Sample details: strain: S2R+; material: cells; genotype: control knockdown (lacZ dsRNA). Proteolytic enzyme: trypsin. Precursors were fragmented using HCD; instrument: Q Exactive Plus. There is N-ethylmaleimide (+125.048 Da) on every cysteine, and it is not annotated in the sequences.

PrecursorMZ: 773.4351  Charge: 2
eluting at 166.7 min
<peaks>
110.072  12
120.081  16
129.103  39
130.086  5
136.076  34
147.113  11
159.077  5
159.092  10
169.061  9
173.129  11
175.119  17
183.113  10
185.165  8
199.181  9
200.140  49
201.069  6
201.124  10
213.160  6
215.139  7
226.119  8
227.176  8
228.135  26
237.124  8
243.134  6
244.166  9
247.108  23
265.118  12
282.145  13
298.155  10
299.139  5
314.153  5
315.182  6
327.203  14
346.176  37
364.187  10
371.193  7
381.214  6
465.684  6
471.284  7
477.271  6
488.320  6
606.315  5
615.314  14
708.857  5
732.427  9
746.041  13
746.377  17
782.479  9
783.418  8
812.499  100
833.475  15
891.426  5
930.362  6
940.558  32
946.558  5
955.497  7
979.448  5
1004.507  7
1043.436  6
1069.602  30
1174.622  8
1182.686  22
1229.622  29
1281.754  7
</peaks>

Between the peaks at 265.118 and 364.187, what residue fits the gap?
The gap amounts to 99.069; the matching residue is valine (V) at residue mass 99.068.

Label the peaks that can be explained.
y1 +R 175.119
y4 +SIL 488.320
y8 812.499
y9 +Q 940.558
y10 +E 1069.602
y11 +L 1182.686
y12 +V 1281.754
b2 +YT 265.118
b3 +V 364.187
b4 +L 477.271
b5 +E 606.315
b2-H2O 247.108
b3-H2O 346.176
a2 237.124
TV-CO internal 173.129
TV-H2O internal 183.113
VL-CO internal 185.165
IL-CO internal 199.181
TV internal 201.124
VL internal 213.160
LE-CO internal 215.139
QP internal 226.119
IL internal 227.176
GGI internal 228.135
LE internal 243.134
LEQ internal 371.193
imm Y 136.076

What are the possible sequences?
1) YTVLEQPGGISILR: almost certain

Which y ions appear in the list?
y1, y4, y8, y9, y10, y11 and y12.

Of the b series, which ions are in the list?
b2, b3, b4 and b5.

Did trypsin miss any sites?
Zero.

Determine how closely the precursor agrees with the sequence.
Error in ppm: -0.4 (calculated m/z 773.4354).